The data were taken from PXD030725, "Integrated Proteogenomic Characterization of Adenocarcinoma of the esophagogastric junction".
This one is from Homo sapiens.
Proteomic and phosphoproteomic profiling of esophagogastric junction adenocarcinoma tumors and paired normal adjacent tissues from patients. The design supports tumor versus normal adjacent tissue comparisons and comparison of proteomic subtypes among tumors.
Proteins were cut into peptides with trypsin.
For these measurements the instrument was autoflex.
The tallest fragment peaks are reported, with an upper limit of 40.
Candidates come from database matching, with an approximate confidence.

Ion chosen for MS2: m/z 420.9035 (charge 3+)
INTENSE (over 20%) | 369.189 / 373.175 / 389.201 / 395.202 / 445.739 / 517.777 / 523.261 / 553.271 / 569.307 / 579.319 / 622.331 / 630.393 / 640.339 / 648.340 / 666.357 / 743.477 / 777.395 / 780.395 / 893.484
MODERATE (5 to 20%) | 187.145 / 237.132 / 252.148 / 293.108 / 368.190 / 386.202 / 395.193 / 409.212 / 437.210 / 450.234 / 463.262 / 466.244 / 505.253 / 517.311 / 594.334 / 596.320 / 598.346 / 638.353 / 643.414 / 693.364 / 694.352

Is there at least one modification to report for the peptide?
No modifications to list.

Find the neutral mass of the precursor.
1259.689 Da = 3 × (m/z − 1.00728).

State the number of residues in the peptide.
Residue count: 12.

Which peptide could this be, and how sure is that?
LISGLHASINVH
Match probability: 0.99
Not ruled out: none in contention

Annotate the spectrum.
y2-H2O (237.132) | y3 (369.189) | int ASIN (386.202) | y7²⁺ (389.201) | int SGLH (395.202) | y8²⁺ (445.739) | y10²⁺ (517.777) | y5 (569.307) | y6-H2O (622.331) | y6 (640.339) | y7 (777.395)